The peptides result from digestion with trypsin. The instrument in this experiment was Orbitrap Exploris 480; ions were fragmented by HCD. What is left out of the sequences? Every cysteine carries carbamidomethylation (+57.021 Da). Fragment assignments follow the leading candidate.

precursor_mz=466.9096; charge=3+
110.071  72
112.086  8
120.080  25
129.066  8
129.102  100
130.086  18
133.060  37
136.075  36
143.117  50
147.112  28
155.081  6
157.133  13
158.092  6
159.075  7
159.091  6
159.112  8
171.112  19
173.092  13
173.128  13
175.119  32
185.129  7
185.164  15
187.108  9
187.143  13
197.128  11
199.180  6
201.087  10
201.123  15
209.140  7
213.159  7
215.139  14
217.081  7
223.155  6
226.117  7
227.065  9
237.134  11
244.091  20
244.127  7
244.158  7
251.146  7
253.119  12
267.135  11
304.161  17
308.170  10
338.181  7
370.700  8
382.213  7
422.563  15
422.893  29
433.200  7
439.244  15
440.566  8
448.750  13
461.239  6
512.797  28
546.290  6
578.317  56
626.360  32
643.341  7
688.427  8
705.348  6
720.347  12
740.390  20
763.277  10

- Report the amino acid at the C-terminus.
  It is arginine (R).

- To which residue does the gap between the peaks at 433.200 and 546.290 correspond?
  The two peaks differ by 113.090; this matches leucine or isoleucine (L/I), residue mass 113.084.

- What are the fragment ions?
  112.086 immonium R-NH3, 158.092 y(1)-NH3, 175.119 y(1), 227.065 b(2)-NH3, 244.091 b(2), 304.161 y(2), 370.700 y(6)^2, 433.200 y(3), 448.750 y(7)^2, 461.239 precursor-NH3^3, 512.797 y(8)^2, 546.290 y(4), 578.317 y(9)^2, 643.341 y(5), 740.390 y(6)

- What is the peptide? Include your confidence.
  1. DQMKRPPLEER | 99%

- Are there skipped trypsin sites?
  The missed-cleavage count is 1, with no cut after K4.

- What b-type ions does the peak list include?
  b2.

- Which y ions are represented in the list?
  y1, y2, y3, y4, y5, y6, y7, y8 and y9.